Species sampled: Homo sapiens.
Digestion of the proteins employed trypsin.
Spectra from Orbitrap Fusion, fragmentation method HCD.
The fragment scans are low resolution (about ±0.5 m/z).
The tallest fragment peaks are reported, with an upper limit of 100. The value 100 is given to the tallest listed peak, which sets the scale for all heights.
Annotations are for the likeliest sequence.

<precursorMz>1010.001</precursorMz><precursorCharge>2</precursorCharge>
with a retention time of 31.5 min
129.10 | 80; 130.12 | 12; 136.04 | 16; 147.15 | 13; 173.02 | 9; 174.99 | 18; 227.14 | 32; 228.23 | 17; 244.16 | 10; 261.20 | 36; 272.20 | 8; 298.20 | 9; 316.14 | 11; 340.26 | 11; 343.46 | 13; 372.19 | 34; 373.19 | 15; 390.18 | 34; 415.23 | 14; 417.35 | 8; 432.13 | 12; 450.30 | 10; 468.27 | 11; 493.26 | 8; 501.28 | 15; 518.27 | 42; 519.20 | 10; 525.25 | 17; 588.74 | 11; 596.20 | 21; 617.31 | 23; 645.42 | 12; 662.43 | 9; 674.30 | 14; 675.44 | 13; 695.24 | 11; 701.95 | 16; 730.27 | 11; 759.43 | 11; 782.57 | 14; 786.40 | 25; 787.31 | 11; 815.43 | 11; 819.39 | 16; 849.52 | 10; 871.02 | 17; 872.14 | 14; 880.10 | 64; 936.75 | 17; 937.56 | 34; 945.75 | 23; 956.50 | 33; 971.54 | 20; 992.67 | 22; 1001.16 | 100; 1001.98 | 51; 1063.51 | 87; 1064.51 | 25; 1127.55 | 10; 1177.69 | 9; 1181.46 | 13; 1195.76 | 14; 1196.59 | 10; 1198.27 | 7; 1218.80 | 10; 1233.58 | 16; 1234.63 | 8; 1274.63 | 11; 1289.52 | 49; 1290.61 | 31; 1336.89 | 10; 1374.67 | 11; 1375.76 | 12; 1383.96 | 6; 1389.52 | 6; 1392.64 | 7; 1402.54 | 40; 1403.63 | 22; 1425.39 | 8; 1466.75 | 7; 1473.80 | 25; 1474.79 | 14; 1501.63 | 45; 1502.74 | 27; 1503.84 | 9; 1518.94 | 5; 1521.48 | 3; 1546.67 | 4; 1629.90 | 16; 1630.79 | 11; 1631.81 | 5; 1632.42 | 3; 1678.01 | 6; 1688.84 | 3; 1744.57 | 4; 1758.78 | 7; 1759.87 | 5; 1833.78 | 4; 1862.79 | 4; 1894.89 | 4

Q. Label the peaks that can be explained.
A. 147.15 -> y(1), 261.20 -> y(2), 390.18 -> y(3), 518.27 -> y(4), 617.31 -> y(5), 730.27 -> y(6), 956.50 -> y(8), 588.74 -> y(10) 2+, 1233.58 -> y(11), 1862.79 -> y(17), 786.40 -> b(7), 1063.51 -> b(10), 1289.52 -> b(12), 645.42 -> b(12) 2+, 1402.54 -> b(13), 701.95 -> b(13) 2+, 1501.63 -> b(14), 1629.90 -> b(15), 1758.78 -> b(16), 880.10 -> b(16) 2+, 244.16 -> y(2)-NH3, 372.19 -> y(3)-H2O, 501.28 -> y(4)-NH3, 129.10 -> a(1), 815.43 -> a(8) or b(15) 2+, 1001.16 -> prec-H2O 2+, 136.04 -> immonium Y, 519.20 -> y(4) iso1, 787.31 -> b(7) iso1, 1064.51 -> b(10) iso1, 1234.63 -> y(11) iso1, 1290.61 -> b(12) iso1, 1403.63 -> b(13) iso1, 1502.74 -> b(14) iso1, 1630.79 -> b(15) iso1, 1759.87 -> b(16) iso1

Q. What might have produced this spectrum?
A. RGEAGWEGGYPEIVKENK
Match confidence: firm

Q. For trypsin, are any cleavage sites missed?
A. 2, on the C-terminal side of R1 and K15.

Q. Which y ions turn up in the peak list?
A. y1, y2, y3, y4, y5, y6, y8, y10, y11 and y17.

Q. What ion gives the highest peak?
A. Ion: prec-H2O 2+. m/z: 1001.16. Corresponds to the whole peptide after loss of water.

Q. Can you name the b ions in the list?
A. b7, b10, b12, b13, b14, b15 and b16.